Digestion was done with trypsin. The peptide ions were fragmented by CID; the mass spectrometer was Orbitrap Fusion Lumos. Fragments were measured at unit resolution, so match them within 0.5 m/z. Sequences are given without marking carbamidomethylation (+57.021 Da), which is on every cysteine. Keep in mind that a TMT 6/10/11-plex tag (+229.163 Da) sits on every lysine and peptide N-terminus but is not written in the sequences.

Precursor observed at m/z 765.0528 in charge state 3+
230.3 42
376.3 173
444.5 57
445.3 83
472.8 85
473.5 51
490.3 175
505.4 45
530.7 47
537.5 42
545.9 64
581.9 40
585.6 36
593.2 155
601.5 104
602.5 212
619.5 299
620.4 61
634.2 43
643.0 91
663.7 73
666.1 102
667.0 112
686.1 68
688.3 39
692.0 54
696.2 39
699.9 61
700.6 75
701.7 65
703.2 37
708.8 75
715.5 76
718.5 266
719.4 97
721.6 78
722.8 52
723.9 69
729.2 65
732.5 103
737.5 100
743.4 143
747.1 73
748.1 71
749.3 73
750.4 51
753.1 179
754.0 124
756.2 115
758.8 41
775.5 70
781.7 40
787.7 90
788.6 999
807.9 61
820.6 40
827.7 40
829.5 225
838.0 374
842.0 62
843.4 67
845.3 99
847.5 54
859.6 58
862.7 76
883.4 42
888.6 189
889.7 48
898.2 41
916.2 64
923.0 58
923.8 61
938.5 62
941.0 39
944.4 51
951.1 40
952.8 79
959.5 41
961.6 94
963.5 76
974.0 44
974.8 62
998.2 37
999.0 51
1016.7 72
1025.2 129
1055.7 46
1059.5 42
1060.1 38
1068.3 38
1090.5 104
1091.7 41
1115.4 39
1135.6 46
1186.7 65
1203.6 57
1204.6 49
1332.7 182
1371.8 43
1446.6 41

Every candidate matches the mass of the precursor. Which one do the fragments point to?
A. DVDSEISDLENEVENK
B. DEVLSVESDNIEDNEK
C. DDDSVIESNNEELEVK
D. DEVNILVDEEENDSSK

Option A: DVDSEISDLENEVENK. Number of matched b and y ions: 17 for A, 8 for B, 7 for C and 3 for D.

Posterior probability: 99%
Fragment ions: 376.3 y1+, 490.3 y2+, 619.5 y3+, 718.5 y4+, 847.5 y5+, 961.6 y6+, 775.5 b5+, 888.6 b6+, 1332.7 b10+, 667.0 b10++, 723.9 b11++, 788.6 b12++, 838.0 b13++, 959.5 b15++, 601.5 y3-H2O+, 829.5 y5-H2O+, 593.2 b9-H2O++ or y8-H2O++, 602.5 y8++ or b9++, 1090.5 y7+ or b8+, 620.4 y3+ iso1, 719.4 y4+ iso1, 889.7 b6+ iso1